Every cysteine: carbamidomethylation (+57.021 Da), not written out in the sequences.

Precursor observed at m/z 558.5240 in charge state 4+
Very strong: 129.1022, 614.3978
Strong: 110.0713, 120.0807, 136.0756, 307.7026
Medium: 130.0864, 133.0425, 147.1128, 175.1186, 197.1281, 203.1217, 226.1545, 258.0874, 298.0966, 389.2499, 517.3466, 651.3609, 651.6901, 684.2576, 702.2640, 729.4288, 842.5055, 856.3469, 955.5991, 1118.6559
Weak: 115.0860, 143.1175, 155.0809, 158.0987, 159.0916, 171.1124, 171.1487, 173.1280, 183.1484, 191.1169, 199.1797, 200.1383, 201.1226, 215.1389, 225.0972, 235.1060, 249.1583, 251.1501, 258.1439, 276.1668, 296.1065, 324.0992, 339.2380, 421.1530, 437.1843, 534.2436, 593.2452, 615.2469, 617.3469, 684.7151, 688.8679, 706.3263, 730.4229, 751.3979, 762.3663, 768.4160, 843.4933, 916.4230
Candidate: MVCHSSPGPCYLLDPKITR (very high)
PTMs: only the fixed ones
Theoretical neutral mass: 2230.0697 Da
Precursor mass error: -1.3 ppm
Intensity explained: 56%
Bond coverage: 12 of 18
Fragment ions: 175.1186 is y1 +R | 276.1668 is y2 +T | 389.2499 is y3 +I | 517.3466 is y4 +K | 614.3978 is y5 +P | 307.7026 is y5²⁺ | 729.4288 is y6 +D | 842.5055 is y7 +L | 955.5991 is y8 +L | 1118.6559 is y9 +Y | 615.2469 is b5 | 702.2640 is b6 +S | 856.3469 is b8 +PG | 684.2576 is b6-H2O | 203.1217 is a2 | 155.0809 is internal PG | 197.1281 is internal IT-H2O | 215.1389 is internal IT | 225.0972 is internal HS | 226.1545 is internal PK | 296.1065 is internal CY-CO | 298.0966 is internal CH | 324.0992 is internal CY | 339.2380 is internal PKI | 421.1530 is internal PCY | 437.1843 is internal CYL | 110.0713 is imm H | 133.0425 is imm C(cam) | 136.0756 is imm Y

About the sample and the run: Experimental condition: run type: standard. Ions fragmented via HCD. No biological sample was used; the peptides were synthesised.